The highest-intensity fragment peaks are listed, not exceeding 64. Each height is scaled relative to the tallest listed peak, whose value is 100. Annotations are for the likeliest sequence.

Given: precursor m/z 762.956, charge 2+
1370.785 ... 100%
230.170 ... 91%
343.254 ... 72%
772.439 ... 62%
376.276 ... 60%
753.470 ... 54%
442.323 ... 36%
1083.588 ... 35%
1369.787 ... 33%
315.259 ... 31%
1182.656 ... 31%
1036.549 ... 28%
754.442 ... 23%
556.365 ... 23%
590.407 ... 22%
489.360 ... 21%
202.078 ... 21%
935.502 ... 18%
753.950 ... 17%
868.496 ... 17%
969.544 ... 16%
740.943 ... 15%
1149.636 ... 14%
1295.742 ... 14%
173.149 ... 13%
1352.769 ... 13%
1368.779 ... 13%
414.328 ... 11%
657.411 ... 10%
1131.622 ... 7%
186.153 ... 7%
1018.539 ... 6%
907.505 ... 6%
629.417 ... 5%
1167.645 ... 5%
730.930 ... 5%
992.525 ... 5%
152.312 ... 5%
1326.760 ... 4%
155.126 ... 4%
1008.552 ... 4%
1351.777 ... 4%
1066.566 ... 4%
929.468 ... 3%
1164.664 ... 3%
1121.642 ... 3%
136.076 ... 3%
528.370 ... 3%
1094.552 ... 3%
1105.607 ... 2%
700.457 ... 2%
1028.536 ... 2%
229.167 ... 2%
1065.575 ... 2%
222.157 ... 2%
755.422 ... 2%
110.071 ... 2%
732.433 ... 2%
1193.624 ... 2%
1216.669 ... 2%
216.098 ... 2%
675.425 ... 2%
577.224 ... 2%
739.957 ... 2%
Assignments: 376.276 is y1 | 489.360 is y2 | 590.407 is y3 | 753.470 is y4 | 868.496 is y5 | 969.544 is y6 | 1083.588 is y7 | 1182.656 is y8 | 343.254 is b1 | 442.323 is b2 | 556.365 is b3 | 657.411 is b4 | 772.439 is b5 | 935.502 is b6 | 1036.549 is b7 | 1149.636 is b8 | 1065.575 is y7-H2O | 1066.566 is y7-NH3 | 1018.539 is b7-H2O | 1131.622 is b8-H2O | 315.259 is a1 | 414.328 is a2 | 528.370 is a3 | 629.417 is a4 | 907.505 is a6 | 1008.552 is a7 | 1121.642 is a8 | 753.950 is parent-H2O++ | 754.442 is parent-NH3++ | 216.098 is int NT | 136.076 is imm. Y | 230.170 is tag ion
Best candidate: [TMT6plex]-LVNTDYTIK[TMT6plex] (99%)
Formula: C64[13C]8H119N13[15N]2O20
Calculated mass: 1523.8965 Da
Explained intensity: 71%
Backbone bonds with an ion: 8 of 8
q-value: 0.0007

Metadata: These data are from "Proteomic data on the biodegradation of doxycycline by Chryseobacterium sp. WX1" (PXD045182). The biological material was derived from Chryseobacterium sp. P567. Sample conditions: strain: WX1; material: cells; time: 24 h; medium: doxycycline degradation medium. Proteins were proteolysed with trypsin. MS2 spectra: HCD, acquired on Orbitrap Exploris 480.